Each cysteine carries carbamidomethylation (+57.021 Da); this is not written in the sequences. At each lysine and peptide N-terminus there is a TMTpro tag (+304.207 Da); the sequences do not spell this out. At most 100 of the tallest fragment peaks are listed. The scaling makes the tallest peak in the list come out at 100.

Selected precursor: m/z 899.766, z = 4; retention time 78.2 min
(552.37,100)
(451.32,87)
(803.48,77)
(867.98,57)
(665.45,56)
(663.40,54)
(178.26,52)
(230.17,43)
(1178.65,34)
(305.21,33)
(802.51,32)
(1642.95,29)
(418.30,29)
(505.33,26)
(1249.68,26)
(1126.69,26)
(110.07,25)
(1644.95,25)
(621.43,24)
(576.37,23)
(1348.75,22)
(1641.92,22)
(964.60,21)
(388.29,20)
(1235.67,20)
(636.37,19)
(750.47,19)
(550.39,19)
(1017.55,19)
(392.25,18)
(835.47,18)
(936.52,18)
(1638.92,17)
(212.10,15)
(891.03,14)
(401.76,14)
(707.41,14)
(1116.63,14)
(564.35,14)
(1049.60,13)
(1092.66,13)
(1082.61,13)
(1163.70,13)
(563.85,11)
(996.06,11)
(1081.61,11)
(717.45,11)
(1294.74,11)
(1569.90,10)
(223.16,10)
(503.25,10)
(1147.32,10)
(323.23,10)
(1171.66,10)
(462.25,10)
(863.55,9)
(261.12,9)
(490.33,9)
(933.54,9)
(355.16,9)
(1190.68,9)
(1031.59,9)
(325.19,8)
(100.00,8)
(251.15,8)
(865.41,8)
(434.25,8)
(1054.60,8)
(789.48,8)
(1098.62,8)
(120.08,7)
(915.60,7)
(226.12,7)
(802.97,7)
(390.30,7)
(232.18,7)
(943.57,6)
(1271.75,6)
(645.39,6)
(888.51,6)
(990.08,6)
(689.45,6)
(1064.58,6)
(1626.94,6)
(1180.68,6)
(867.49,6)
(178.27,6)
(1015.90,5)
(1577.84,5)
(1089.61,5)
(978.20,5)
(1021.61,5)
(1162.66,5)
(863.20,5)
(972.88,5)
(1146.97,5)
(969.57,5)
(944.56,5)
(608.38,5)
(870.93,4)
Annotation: 552.37 = y2, 451.32 = y1, 803.48 = b10^2, 665.45 = y3, 663.40 = b4, 305.21 = tag ion, 802.51 = y4, 418.30 = b1, 505.33 = b2, 1126.69 = y7, 110.07 = immonium H, 576.37 = b3, 1235.67 = b17^2, 1017.55 = b7, 212.10 = int. PN, 401.76 = y4^2, 1116.63 = b8, 564.35 = y7^2 13C, 563.85 = y7^2, 996.06 = y14^2, 223.16 = int. LH-CO, 503.25 = int. PYLE, 1171.66 = b16^2, 462.25 = int. PNLH, 261.12 = int. PY, 490.33 = int. GK, 933.54 = b12^2, 355.16 = int. PQE, 325.19 = int. PNL, 251.15 = int. LH, 1054.60 = b14^2, 1098.62 = b8-H2O, 120.08 = immonium F, 915.60 = y5, 226.12 = int. PQ, 390.30 = a1, 645.39 = b4-H2O, 888.51 = b6, 990.08 = b13^2, 1089.61 = b15-NH3^2, 1162.66 = b16-H2O^2
What it could be:
1. LSASPQEVGKPYLESFQPNLHITK (99%)
PTMs: only the fixed ones
Elemental formula: C146[13C]21H266N34[15N]6O46
Source protein: Reticulon-4 (Rtn4, Q99P72)
Species: Mus musculus
Precursor neutral mass: 3595.035 Da
Order taken from the database: P5-Q6, G9-K10, P11-Y12, S15-F16, P18-N19

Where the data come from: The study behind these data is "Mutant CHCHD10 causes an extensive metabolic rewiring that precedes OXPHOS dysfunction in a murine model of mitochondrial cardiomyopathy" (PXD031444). Species of origin: Mus musculus. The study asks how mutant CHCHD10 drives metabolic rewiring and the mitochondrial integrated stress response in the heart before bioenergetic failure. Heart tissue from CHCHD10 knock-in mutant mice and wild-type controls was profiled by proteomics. Sample conditions: material: heart. Protease for the digest: trypsin. Mass spectrometer: Orbitrap Fusion Lumos. Fragmentation method: HCD.